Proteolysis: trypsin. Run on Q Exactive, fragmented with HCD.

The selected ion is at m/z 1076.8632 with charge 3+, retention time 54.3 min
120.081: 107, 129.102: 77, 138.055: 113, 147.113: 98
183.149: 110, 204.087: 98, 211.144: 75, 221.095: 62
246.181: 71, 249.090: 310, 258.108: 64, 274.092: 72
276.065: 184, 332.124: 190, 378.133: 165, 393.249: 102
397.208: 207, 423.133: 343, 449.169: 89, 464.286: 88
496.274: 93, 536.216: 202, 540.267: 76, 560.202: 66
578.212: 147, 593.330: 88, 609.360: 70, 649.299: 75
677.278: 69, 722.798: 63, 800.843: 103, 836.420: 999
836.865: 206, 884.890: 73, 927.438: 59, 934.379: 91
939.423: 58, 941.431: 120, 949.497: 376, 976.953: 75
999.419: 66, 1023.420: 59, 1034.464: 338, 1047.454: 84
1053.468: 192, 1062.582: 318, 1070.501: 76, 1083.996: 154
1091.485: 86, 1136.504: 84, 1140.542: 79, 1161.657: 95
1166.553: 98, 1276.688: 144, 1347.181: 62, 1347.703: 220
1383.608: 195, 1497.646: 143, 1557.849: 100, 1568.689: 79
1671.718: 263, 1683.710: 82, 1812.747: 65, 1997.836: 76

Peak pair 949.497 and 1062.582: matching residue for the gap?
Observed 113.085, residue mass 113.084, matched to leucine or isoleucine (L/I).

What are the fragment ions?
120.081,imm(F)
129.102,y1-H2O
147.113,y1
183.149,internal-PI-CO
211.144,internal-PI
276.065,b2
397.208,internal-PIAD
423.133,b3
496.274,internal-PIADV
536.216,b4
540.267,y4
609.360,internal-PIADVI
649.299,b5
722.798,b12^2+
800.843,b14^2+
836.420,y8
884.890,b16^2+
941.431,b17^2+
949.497,y9
976.953,b18^2+
1034.464,b19^2+
1062.582,y10
1083.996,b20^2+
1140.542,b21^2+
1161.657,y11
1276.688,y12
1347.181,y26^2+
1347.703,y13
1557.849,y15
1671.718,b15

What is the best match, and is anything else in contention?
DC[+57.0215]FIIYQ[+0.9840]GHHGDVGAPIADVILPGAAYTEK
How sure: probable, 90%

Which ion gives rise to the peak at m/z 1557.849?
It is y15 at m/z 1557.849: the last 15 residues (PIADVILPGAAYTEK), charge 1+.

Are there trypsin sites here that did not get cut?
There are none.